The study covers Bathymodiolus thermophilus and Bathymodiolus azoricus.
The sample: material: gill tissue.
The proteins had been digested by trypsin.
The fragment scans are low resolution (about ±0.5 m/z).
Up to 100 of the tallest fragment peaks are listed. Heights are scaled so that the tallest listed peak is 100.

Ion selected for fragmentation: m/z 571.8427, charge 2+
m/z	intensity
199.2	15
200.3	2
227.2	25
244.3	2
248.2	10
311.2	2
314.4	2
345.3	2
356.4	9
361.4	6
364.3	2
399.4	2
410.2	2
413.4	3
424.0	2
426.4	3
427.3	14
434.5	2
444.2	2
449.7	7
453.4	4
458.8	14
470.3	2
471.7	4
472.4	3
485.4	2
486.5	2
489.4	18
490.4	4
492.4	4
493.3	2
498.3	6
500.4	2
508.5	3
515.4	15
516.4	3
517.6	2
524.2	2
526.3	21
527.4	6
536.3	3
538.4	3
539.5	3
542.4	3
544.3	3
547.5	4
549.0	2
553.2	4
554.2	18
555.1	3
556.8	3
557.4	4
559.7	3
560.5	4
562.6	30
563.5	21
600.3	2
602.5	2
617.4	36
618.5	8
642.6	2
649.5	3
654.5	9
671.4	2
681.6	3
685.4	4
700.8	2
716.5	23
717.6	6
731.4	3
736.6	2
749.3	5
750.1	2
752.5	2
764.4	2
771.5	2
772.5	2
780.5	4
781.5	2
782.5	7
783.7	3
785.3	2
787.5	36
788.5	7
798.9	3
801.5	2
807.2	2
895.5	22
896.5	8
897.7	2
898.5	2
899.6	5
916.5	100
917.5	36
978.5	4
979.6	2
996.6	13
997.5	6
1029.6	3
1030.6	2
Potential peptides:
- IIEAVQQITK, firm, 99%
Chemical formula: C51H91N13O16 | Cleavages seen: 9 of 9
Peak labels: a2 at 199.2 | b2 at 227.2 | y2 at 248.2 | b3 at 356.4 | y3 at 361.4 | b4 at 427.3 | y8(2+) at 458.8 | y4-NH3 at 472.4 | y4 at 489.4 | y4 isotope at 490.4 | y9(2+) at 515.4 | b5 at 526.3 | b5 isotope at 527.4 | y5-NH3 at 600.3 | y5 at 617.4 | y5 isotope at 618.5 | b6 at 654.5 | y6 at 716.5 | y6 isotope at 717.6 | b7 at 782.5 | b7 isotope at 783.7 | y7 at 787.5 | y7 isotope at 788.5 | b8 at 895.5 | b8 isotope at 896.5 | y8 at 916.5 | y8 isotope at 917.5 | b9 at 996.6 | b9 isotope at 997.5 | y9 at 1029.6 | y9 isotope at 1030.6